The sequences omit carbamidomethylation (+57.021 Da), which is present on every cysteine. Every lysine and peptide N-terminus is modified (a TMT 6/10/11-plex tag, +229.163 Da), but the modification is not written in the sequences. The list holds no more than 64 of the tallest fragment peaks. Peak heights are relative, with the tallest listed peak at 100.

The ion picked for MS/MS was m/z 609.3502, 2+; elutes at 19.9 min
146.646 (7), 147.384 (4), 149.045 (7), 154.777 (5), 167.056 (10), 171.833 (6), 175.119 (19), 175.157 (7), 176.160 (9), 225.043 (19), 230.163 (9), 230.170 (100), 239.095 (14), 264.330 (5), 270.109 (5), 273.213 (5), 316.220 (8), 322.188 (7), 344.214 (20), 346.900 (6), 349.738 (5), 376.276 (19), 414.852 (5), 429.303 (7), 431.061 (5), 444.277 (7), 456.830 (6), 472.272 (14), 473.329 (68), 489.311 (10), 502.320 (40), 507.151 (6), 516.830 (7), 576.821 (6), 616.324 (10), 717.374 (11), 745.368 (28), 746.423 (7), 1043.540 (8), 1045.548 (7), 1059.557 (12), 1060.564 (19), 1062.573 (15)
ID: NQGSEPK
Certainty: 98%
Precursor error: +3.4 ppm; Explained intensity: 49%; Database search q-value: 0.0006; Precursor neutral mass: 1216.686 Da; Order not fixed by the main ion series: G3-S4
Explained peaks: tag ion = 230.170; y2 = 473.329; b5 = 745.368; b1 = 344.214; y1 = 376.276; b2 = 472.272; a5 = 717.374; b4 = 616.324; a1 = 316.220; a2 = 444.277; y5 = 746.423

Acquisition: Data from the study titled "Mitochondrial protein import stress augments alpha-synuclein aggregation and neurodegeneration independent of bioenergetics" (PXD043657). Taxon: Mus musculus. The sample: material: spinal cord, Triton X-100 insoluble fraction; extract: 0.5% Triton X-100 insoluble fraction. Protein digestion was performed with trypsin. Data acquired on Orbitrap Fusion Lumos.